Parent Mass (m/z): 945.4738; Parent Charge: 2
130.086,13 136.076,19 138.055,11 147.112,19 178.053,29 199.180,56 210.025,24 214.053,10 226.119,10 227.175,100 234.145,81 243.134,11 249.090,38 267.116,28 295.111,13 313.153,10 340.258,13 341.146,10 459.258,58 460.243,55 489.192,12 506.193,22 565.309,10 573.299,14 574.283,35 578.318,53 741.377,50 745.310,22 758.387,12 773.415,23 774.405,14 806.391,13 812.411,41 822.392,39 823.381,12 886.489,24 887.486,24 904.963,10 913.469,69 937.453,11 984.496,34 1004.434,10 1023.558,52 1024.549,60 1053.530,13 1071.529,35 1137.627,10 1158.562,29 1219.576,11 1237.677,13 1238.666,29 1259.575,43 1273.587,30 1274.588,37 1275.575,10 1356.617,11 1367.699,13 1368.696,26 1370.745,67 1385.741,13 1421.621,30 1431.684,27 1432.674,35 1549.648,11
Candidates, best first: {"TM(ox)EQFTIHLTVNPQSK": "99%"}
Modified residues: oxidation on M2 | Intensity explained: 30% | Backbone bonds with an ion: 10 of 15 | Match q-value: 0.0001 | Taxon: Homo sapiens | Measured neutral mass: 1888.933 Da | Residues whose order the peaks leave open: T1-M2, E3-Q4, T6-I7, T10-V11, P13-Q14
Identified fragments:
y1-NH3 130.086
y1 147.112
y2 234.145
b2 249.090
internal PQS 313.153
y4 459.258
b4 506.193
y5 573.299
y7 773.415
y8 886.489
y8 M+1 887.486
prec-CH4SO++ 913.469
b8 1004.434
y9 1023.558
b9-CH4SO 1053.530
y11 1237.677
b12-CH4SO 1367.699
b12 1431.684

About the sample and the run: The biological source of the sample is Homo sapiens. Plasma proteomics of biologic-naive axial spondyloarthritis patients before and during treatment with the TNF inhibitor adalimumab, sampled at baseline, day 3-5, week 2 and week 14. Patients were classified as responders or non-responders by ASAS20 at week 14 to find markers of treatment effect and response. Sample details: material: depleted plasma; treatment: adalimumab; clinical group: axial spondyloarthritis, non-responder. Peptides were produced with trypsin as the protease. These spectra were measured on Q Exactive HF.